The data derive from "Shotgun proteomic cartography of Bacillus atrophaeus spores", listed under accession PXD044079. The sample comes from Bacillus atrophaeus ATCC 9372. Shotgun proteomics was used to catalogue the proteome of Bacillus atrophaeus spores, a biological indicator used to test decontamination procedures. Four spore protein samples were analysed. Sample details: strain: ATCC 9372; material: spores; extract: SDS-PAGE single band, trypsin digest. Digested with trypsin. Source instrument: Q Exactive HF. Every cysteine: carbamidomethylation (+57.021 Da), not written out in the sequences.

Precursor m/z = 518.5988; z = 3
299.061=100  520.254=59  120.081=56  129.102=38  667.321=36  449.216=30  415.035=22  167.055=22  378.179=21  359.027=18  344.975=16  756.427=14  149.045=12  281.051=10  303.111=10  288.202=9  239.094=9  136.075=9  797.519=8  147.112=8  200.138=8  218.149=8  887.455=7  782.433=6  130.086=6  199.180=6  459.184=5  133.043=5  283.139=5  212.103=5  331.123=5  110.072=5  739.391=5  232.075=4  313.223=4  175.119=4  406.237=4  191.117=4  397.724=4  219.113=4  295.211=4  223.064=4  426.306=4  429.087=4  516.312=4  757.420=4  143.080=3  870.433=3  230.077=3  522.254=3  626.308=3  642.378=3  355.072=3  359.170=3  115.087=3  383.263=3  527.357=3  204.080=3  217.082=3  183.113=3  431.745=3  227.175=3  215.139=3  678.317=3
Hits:
  AKLITDNMFAACAK: 0.99
Monoisotopic mass: 1552.7742 Da
Precursor error: +0.3 ppm
Protein's organism: Bacillus atrophaeus
Peak annotations: int(AA-CO) 115.087, imm(F) 120.081, y_1-H2O 129.102, y_1-NH3 130.086, imm(C(cam)) 133.043, int(AA) 143.080, y_1 147.112, b_2-NH3 183.113, int(FA-CO) 191.117, int(LI-CO) 199.180, b_2 200.138, int(AC-CO) 204.080, int(IT) 215.139, int(TD) 217.082, y_2 218.149, int(FA) 219.113, int(LI) 227.175, int(DN) 230.077, int(AC) 232.075, b_3-H2O 295.211, int(AAC) 303.111, b_3 313.223, int(TDN) 331.123, y_3 378.179, b_4 426.306, y_4 449.216, y_5 520.254, b_5 527.357, b_6 642.378, y_6 667.321, b_7-NH3 739.391, b_7 756.427, b_8-NH3 870.433, b_8 887.455